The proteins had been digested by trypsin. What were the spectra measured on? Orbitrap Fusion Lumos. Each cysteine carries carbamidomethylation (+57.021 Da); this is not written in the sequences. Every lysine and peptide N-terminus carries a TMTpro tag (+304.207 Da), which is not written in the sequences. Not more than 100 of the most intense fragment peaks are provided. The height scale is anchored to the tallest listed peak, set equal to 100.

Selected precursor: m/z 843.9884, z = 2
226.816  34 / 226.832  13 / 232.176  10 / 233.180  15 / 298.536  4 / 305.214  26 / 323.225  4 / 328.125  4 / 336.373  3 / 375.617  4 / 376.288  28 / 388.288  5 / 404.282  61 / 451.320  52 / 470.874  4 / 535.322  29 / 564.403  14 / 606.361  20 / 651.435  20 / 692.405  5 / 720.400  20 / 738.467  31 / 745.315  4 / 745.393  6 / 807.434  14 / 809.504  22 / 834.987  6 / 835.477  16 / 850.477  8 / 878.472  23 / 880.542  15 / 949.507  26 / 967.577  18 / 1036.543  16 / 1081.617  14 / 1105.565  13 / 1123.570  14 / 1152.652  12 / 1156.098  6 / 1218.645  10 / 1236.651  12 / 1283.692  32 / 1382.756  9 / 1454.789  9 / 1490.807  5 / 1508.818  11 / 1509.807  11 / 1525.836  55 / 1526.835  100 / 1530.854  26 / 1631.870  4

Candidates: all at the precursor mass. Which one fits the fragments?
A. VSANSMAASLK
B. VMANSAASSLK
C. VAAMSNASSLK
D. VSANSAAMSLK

B
Matching b and y ions: 8 for A, 20 for B, 12 for C and 8 for D.

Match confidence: 99%
Fragment annotation:
mz,ion
305.214,intact tag
376.288,a1+
404.282,b1+
451.320,y1+
535.322,b2+
564.403,y2+
606.361,b3+
651.435,y3+
692.405,a4+
720.400,b4+
738.467,y4+
807.434,b5+
809.504,y5+
834.987,parent-H2O++
835.477,parent-NH3++
850.477,a6+
878.472,b6+
880.542,y6+
949.507,b7+
967.577,y7+
1036.543,b8+
1081.617,y8+
1105.565,b9-H2O+
1123.570,b9+
1152.652,y9+
1218.645,b10-H2O+
1236.651,b10+
1283.692,y10+